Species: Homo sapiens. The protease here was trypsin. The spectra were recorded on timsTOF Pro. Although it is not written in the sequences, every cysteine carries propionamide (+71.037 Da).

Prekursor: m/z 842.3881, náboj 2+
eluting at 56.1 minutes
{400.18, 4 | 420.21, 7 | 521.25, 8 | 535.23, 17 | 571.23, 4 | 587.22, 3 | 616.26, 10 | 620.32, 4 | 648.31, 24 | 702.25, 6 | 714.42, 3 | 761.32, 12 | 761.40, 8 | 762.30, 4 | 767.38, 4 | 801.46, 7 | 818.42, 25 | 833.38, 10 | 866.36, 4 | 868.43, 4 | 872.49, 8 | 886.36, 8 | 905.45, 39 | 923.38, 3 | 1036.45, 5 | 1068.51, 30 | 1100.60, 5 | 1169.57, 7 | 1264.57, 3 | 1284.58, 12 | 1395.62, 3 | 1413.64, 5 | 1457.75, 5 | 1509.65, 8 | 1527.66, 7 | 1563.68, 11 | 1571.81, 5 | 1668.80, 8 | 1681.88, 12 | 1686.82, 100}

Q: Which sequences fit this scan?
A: GVNEDTYSGILDCAR
ID confidence: 0.99

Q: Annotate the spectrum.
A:
b4 400.18
y3 420.21
y4 535.23
b6 616.26
y5 648.31
b7-H2O 761.32
y6 761.40
b7-NH3 762.30
y7 818.42
precursor-H2O^2+ 833.38
b8 866.36
y8 905.45
b9 923.38
b10 1036.45
y9 1068.51
y10 1169.57
b12 1264.57
y11 1284.58
y12-H2O 1395.62
y12 1413.64
b14 1509.65
y13 1527.66